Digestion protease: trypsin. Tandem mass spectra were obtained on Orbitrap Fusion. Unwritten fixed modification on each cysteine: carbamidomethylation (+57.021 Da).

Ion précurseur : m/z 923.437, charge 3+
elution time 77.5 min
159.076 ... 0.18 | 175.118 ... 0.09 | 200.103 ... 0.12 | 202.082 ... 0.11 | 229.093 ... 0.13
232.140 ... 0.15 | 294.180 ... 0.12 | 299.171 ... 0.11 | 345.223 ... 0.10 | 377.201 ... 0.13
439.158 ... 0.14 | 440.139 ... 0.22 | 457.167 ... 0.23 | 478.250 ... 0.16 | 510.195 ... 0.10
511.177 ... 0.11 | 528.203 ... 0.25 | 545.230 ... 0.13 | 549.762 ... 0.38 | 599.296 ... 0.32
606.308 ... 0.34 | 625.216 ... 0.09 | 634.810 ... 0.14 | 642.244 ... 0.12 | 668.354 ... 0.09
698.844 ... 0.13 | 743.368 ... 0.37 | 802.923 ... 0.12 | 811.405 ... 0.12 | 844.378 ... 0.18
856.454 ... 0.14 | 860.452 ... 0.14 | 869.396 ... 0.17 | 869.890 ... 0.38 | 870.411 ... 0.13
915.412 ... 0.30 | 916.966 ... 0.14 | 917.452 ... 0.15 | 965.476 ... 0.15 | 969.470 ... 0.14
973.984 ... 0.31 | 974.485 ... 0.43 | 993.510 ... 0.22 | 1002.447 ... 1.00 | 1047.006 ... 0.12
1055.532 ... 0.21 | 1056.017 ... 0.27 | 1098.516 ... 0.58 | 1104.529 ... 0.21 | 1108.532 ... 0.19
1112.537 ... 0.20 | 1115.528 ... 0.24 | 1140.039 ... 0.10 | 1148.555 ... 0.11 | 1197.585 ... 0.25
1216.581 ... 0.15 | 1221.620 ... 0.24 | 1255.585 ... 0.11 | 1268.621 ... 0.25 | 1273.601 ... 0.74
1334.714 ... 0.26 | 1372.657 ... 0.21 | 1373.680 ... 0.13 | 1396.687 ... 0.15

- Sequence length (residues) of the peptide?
  The peptide has 26 residues.

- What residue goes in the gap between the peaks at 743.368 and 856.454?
  The spacing comes out at 113.086. That corresponds to leucine or isoleucine (L/I), residue mass 113.084.

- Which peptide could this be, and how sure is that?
  - TGSNNANYNNNGNVLLDHLHGATTEK - very high

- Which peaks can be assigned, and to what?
  159.076 is b2 | 377.201 is y3 | 457.167 is b5-NH3 | 478.250 is y4 | 528.203 is b6-NH3 | 545.230 is b6 | 606.308 is y6 | 642.244 is b7-NH3 | 743.368 is y7 | 802.923 is y15^2 | 856.454 is y8 | 916.966 is y17^2 | 965.476 is y18-NH3^2 | 973.984 is y18^2 | 974.485 is y18^2+i | 993.510 is y9 | 1047.006 is y19-NH3^2 | 1108.532 is y10 | 1112.537 is y20^2 | 1221.620 is y11 | 1334.714 is y12

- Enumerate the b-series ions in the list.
  b2 and b6.

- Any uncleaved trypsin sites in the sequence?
  None were missed.